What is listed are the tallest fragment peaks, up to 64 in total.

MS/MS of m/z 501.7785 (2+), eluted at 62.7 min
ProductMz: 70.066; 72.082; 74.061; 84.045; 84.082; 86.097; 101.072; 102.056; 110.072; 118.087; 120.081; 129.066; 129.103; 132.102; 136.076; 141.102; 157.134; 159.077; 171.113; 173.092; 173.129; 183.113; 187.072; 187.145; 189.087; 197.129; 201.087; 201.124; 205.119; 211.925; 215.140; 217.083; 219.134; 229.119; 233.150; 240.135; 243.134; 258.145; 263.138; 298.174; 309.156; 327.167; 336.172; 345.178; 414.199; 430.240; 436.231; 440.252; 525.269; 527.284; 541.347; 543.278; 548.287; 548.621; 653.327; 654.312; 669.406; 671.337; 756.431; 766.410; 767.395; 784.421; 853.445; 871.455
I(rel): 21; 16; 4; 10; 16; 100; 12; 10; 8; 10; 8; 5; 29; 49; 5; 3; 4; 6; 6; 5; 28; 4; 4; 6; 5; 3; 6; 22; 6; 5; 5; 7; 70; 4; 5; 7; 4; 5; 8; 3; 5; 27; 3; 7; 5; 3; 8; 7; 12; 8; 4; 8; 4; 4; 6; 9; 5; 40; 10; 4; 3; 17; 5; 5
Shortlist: {"KESPTQISI": "99%"}
Elemental formula: C43H75N11O16
Mass error: +3.1 ppm
Bonds covered: 6 of 8
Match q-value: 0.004
Organism: Homo sapiens
Assigned peaks: 70.066 is imm. P; 74.061 is imm. T; 84.045 is imm. E-H2O; 84.082 is imm. K-NH3; 86.097 is imm. L/I; 101.072 is imm. Q; 102.056 is imm. E; 132.102 is y1; 189.087 is internal ES-CO; 201.124 is y2-H2O; 217.083 is internal ES; 219.134 is y2; 240.135 is b2-H2O; 258.145 is b2; 263.138 is b5-H2O²⁺; 327.167 is b3-H2O; 336.172 is b6²⁺; 345.178 is b3; 414.199 is internal SPTQ; 436.231 is b8²⁺; 440.252 is internal PTQI; 525.269 is b5-H2O; 527.284 is internal PTQIS; 543.278 is b5; 653.327 is b6-H2O; 654.312 is b6-NH3; 671.337 is b6; 756.431 is a7; 766.410 is b7-H2O; 767.395 is b7-NH3; 784.421 is b7; 853.445 is b8-H2O; 871.455 is b8

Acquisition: Material from Homo sapiens was analysed. Recorded for this sample: strain: HAP1; material: cultured cells; extract: HLA class I immunopeptides (W6/32 immunoprecipitation). Which protease was used? None; the peptides were measured undigested. Spectra were recorded on Q Exactive HF using HCD fragmentation.